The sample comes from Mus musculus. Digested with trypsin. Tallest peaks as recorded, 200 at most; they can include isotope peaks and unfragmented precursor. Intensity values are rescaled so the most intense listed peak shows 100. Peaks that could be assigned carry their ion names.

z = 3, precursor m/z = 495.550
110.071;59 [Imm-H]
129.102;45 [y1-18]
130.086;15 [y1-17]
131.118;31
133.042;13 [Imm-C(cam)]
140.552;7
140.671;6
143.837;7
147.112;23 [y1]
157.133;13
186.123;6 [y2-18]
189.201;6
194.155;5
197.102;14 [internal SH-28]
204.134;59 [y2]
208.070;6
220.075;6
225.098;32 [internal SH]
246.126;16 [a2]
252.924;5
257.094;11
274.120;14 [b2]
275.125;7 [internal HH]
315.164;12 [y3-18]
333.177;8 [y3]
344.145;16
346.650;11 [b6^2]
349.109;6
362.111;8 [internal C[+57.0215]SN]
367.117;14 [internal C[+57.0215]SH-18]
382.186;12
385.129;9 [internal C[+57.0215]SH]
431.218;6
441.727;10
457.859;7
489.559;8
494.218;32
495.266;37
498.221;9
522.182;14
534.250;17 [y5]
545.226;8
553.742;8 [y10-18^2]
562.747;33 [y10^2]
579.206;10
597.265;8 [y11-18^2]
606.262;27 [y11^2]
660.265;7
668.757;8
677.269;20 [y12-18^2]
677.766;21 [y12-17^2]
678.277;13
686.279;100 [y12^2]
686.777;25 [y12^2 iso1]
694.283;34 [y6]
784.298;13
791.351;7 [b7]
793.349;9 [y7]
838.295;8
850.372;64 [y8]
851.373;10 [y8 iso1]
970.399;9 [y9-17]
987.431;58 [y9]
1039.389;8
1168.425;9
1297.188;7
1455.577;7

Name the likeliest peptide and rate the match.
IC[+57.0215]SHHGVC[+57.0215]SNEGK [almost certain, 99%]

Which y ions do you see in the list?
y1, y2, y3, y5, y6, y7, y8, y9, y10, y11 and y12.

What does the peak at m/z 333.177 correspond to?
The identity of the m/z 333.177 peak is y3: the last 3 residues (EGK), charge 1+.

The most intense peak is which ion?
m/z 686.279: y12^2, the last 12 residues (CSHHGVCSNEGK), charge 2+.

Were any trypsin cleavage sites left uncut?
Missed cleavages: none.